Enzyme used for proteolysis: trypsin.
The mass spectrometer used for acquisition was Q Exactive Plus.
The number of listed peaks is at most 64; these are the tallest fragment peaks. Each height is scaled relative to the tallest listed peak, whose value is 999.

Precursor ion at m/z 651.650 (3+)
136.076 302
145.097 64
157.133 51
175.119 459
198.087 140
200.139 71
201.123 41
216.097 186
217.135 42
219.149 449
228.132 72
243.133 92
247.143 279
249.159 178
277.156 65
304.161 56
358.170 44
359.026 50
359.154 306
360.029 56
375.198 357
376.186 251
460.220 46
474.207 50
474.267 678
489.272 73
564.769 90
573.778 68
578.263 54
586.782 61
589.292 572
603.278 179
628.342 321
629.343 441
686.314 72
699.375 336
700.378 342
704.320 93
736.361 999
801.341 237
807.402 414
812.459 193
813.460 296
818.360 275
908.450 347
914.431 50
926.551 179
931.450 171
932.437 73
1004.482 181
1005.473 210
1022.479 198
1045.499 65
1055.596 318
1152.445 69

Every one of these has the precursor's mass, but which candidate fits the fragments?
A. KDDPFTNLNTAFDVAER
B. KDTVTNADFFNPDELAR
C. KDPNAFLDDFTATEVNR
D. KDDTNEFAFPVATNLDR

Answer: A, KDDPFTNLNTAFDVAER.

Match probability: 99%
Annotation: 175.119 -> y1, 304.161 -> y2, 375.198 -> y3, 474.267 -> y4, 589.292 -> y5, 736.361 -> y6, 807.402 -> y7, 908.450 -> y8, 1022.479 -> y9, 359.154 -> b3, 603.278 -> b5, 704.320 -> b6, 818.360 -> b7, 931.450 -> b8, 1045.499 -> b9, 573.778 -> b10++, 358.170 -> y3-NH3, 1004.482 -> y9-H2O, 1005.473 -> y9-NH3, 686.314 -> b6-H2O, 801.341 -> b7-NH3, 914.431 -> b8-NH3, 564.769 -> b10-H2O++, 198.087 -> internal TN-H2O, 200.139 -> internal NL-CO, 216.097 -> internal TN, 228.132 -> internal NL, 460.220 -> internal PFTN